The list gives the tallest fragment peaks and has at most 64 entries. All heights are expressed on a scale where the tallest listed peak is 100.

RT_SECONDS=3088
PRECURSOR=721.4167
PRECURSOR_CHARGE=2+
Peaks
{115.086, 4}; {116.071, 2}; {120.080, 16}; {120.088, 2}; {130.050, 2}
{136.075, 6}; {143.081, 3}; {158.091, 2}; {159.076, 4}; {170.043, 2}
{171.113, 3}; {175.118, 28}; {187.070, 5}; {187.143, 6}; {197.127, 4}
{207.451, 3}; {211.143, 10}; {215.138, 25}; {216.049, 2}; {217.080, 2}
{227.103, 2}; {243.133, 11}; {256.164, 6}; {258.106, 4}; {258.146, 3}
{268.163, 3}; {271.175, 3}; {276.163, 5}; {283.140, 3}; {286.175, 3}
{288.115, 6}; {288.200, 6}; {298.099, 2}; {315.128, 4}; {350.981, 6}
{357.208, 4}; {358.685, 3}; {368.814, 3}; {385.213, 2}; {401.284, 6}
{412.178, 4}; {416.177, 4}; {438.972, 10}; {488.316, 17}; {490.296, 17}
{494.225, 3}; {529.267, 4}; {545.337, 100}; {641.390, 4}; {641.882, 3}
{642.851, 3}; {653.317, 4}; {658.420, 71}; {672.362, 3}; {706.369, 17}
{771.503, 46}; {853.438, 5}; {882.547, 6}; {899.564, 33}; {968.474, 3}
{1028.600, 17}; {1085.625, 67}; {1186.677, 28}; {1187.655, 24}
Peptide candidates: {"AALTGEQLLGSLLR": 0.99}
Formula: C63H112N18O20
Calculated monoisotopic mass: 1440.8300 Da
Error: -7.7 ppm
Intensity explained: 73%
Bond coverage: 12 of 13
Protein: Left-right determination factor 1 (LEFTY1, O75610)
Species: Homo sapiens
Interpreted peaks:
m/z 175.118: y1
m/z 288.200: y2
m/z 401.284: y3
m/z 488.316: y4
m/z 545.337: y5
m/z 658.420: y6
m/z 771.503: y7
m/z 899.564: y8
m/z 1028.600: y9
m/z 1085.625: y10
m/z 1186.677: y11
m/z 143.081: b2
m/z 256.164: b3
m/z 357.208: b4
m/z 158.091: y1-NH3
m/z 271.175: y2-NH3
m/z 641.390: y6-NH3
m/z 653.317: b7-H2O
m/z 115.086: a2
m/z 159.076: internal-TG
m/z 171.113: internal-LG
m/z 187.070: internal-GE
m/z 187.143: internal-LT-CO
m/z 197.127: internal-LT-H2O
m/z 215.138: internal-LT
m/z 258.106: internal-EQ
m/z 268.163: internal-ALT-H2O
m/z 286.175: internal-ALT
m/z 288.115: internal-TGE
m/z 315.128: internal-GEQ
m/z 416.177: internal-TGEQ

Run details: Sample source (organism): Homo sapiens. Fragmented using HCD.